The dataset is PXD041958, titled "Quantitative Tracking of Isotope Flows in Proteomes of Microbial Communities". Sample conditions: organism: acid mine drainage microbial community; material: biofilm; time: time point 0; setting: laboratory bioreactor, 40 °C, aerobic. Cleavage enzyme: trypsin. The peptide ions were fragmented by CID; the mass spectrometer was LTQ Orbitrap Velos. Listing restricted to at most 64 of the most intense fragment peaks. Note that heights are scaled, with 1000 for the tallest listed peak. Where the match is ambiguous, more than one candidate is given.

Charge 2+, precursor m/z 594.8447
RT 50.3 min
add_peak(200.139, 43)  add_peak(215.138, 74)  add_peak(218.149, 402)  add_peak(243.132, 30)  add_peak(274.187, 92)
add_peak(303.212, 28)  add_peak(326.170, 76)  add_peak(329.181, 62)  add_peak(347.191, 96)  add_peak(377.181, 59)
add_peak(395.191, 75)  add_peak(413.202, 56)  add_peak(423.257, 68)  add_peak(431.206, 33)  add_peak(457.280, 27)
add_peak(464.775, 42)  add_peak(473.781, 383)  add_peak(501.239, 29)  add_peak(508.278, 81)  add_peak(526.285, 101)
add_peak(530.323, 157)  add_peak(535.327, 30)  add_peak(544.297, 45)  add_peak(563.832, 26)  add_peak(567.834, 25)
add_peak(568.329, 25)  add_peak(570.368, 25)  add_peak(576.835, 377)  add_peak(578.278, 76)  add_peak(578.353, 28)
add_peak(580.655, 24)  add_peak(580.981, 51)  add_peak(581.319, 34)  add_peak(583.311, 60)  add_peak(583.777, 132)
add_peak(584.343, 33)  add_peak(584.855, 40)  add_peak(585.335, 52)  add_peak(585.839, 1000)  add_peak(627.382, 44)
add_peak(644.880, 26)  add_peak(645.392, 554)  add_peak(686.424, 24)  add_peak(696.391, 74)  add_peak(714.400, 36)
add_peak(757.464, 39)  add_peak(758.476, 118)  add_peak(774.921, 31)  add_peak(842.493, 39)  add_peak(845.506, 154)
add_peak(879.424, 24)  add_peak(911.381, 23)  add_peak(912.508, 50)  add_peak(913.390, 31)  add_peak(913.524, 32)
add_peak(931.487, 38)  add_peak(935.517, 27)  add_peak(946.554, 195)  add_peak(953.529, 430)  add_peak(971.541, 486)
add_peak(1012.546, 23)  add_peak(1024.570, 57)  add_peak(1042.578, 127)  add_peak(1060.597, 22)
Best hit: ELTSLGLKEAK 50%; else EITSLGLKEAK 50%
Fragment assignments for the leading candidate: 200.139 is y2-18, 215.138 is a2, 218.149 is y2, 243.132 is b2, 326.170 is b3-18, 329.181 is y3-18, 347.191 is y3, 413.202 is b4-18, 423.257 is y8^2+, 457.280 is y4-18, 464.775 is y9-18^2+, 473.781 is y9^2+, 526.285 is b5-18, 530.323 is y10^2+, 544.297 is b5, 583.311 is b6-18, 585.839 is precursor-18^2+, 627.382 is y6-18, 645.392 is y6, 696.391 is b7-18, 714.400 is b7, 758.476 is y7, 842.493 is b8, 845.506 is y8, 946.554 is y9, 953.529 is b9-18, 971.541 is b9, 1024.570 is b10-18, 1042.578 is b10